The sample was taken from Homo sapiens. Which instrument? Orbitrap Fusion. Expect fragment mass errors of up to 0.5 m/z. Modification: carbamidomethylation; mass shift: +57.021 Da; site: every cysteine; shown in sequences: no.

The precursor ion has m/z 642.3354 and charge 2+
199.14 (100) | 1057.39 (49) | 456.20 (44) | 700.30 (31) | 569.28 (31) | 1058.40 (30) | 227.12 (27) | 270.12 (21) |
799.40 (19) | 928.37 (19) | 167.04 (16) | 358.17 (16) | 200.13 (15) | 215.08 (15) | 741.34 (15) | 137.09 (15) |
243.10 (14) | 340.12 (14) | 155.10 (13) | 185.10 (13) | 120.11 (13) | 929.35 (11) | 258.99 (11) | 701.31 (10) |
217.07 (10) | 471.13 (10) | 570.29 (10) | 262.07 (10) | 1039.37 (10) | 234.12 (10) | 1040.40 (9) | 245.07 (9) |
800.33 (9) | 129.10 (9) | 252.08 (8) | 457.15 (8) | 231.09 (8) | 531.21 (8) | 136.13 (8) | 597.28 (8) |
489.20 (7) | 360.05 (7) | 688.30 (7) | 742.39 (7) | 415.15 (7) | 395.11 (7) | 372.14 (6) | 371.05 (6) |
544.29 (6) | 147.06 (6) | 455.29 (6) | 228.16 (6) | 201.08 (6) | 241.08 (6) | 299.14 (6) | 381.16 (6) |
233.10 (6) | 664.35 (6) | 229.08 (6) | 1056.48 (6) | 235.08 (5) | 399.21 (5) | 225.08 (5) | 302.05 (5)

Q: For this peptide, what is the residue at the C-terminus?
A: Lysine, K.

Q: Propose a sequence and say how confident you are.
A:
#1 LIEEVMIGEDK[Label:13C(6)15N(2)] (confidence 99%)

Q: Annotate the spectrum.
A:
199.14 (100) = a2 | 1057.39 (49) = y9 | 456.20 (44) = y4 | 700.30 (31) = y6 | 569.28 (31) = y5 | 1058.40 (30) = y9 iso1 | 227.12 (27) = b2 | 270.12 (21) = y2 |
799.40 (19) = y7 | 928.37 (19) = y8 | 167.04 (16) = unassigned | 358.17 (16) = unassigned | 200.13 (15) = unassigned | 215.08 (15) = unassigned | 741.34 (15) = unassigned | 137.09 (15) = y1-H2O |
243.10 (14) = unassigned | 340.12 (14) = unassigned | 155.10 (13) = y1 | 185.10 (13) = unassigned | 120.11 (13) = unassigned | 929.35 (11) = y8 iso1 | 258.99 (11) = unassigned | 701.31 (10) = y6 iso1 |
217.07 (10) = unassigned | 471.13 (10) = unassigned | 570.29 (10) = y5 iso1 | 262.07 (10) = unassigned | 1039.37 (10) = unassigned | 234.12 (10) = unassigned | 1040.40 (9) = unassigned | 245.07 (9) = unassigned |
800.33 (9) = y7 iso1 | 129.10 (9) = unassigned | 252.08 (8) = y2-H2O | 457.15 (8) = y4 iso1 | 231.09 (8) = unassigned | 531.21 (8) = unassigned | 136.13 (8) = unassigned | 597.28 (8) = unassigned |
489.20 (7) = unassigned | 360.05 (7) = unassigned | 688.30 (7) = unassigned | 742.39 (7) = unassigned | 415.15 (7) = unassigned | 395.11 (7) = unassigned | 372.14 (6) = unassigned | 371.05 (6) = unassigned |
544.29 (6) = unassigned | 147.06 (6) = unassigned | 455.29 (6) = unassigned | 228.16 (6) = unassigned | 201.08 (6) = unassigned | 241.08 (6) = unassigned | 299.14 (6) = unassigned | 381.16 (6) = y3-H2O |
233.10 (6) = unassigned | 664.35 (6) = unassigned | 229.08 (6) = unassigned | 1056.48 (6) = unassigned | 235.08 (5) = unassigned | 399.21 (5) = y3 | 225.08 (5) = unassigned | 302.05 (5) = unassigned

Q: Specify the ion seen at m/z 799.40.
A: Ion: y7. m/z: 799.40. Corresponds to the last 7 residues (VMIGEDK), charge 1+.

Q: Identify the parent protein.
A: T-complex protein 1 subunit beta (CCT2, P78371), residues 348 to 358.

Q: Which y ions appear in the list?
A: y1, y2, y3, y4, y5, y6, y7, y8 and y9.

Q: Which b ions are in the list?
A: b2.